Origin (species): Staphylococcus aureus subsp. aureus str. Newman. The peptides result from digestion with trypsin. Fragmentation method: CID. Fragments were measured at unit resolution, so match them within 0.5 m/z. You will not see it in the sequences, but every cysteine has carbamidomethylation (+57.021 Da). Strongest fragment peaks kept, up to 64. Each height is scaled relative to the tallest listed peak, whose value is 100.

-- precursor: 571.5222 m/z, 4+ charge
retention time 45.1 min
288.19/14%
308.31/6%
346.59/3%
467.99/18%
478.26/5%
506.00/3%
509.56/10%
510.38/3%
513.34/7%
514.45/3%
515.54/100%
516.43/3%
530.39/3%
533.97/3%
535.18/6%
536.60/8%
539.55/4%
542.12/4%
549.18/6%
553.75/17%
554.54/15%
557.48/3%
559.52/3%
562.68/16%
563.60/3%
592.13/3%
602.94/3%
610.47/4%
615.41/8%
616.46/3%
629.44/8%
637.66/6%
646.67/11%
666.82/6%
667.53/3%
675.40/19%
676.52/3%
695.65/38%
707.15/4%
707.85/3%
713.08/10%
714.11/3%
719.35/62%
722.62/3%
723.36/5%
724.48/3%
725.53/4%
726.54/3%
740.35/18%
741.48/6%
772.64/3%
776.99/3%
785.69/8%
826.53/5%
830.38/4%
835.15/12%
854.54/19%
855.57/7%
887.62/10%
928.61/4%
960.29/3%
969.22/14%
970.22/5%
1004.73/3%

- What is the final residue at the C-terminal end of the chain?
  Residue: glutamate (E).

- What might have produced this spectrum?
  KAFYDDNRPIEYGVHSKDE
Confidence in the match: very strong

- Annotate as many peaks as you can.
  467.99 y8^2, 478.26 y4, 509.56 y13-H2O^3, 515.54 y13^3, 553.75 y14^3, 615.41 y5, 616.46 y5 M+1, 646.67 y16^3, 675.40 b11^2, 695.65 y17^3, 719.35 y18^3, 740.35 b6, 741.48 b6 M+1, 772.64 y13^2, 785.69 b13^2, 835.15 b14^2, 854.54 b7, 855.57 b7 M+1, 887.62 y15^2, 969.22 y16^2

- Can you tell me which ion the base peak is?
  m/z 515.54 is assigned as y13^3, that is, the last 13 residues (NRPIEYGVHSKDE), charge 3+.

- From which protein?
  Uncharacterized protein (NWMN_1398, A0A0H3KCU1), residues 291 to 309.